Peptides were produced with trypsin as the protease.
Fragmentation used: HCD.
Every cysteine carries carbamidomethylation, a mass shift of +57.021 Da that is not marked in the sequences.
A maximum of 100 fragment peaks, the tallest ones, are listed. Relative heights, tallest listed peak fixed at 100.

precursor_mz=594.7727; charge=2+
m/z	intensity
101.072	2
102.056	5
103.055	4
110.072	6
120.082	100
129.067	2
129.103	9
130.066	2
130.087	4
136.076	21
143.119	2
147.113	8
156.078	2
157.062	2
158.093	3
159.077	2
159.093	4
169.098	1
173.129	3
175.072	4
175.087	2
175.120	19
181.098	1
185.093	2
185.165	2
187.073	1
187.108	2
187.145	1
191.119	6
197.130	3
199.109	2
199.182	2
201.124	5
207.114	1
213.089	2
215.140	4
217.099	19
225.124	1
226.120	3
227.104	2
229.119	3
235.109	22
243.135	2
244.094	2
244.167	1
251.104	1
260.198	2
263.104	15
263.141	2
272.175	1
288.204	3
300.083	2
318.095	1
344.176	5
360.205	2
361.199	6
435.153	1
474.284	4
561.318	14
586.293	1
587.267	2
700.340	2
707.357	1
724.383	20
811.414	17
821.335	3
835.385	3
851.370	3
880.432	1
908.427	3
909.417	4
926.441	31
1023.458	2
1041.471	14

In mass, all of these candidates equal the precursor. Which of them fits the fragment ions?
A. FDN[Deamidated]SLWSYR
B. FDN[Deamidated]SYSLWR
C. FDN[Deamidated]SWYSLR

B, peptide FDN[Deamidated]SYSLWR. For the b and y ions, the match counts are 7 for A, 9 for B and 7 for C.

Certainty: 99%
Fragment ions: 120.08 -> imm(F); 136.08 -> imm(Y); 158.09 -> y1-NH3; 159.09 -> imm(W); 173.13 -> internal SL-CO; 175.12 -> y1; 201.12 -> internal SL; 235.11 -> a2; 251.10 -> internal SY; 263.10 -> b2; 300.08 -> internal DN[Deamidated]S-H2O; 318.10 -> internal DN[Deamidated]S; 344.18 -> y2-NH3; 361.20 -> y2; 474.28 -> y3; 561.32 -> y4; 707.36 -> y5-NH3; 724.38 -> y5; 811.41 -> y6; 908.43 -> y7-H2O; 909.42 -> y7-NH3; 926.44 -> y7; 1023.46 -> y8-H2O; 1041.47 -> y8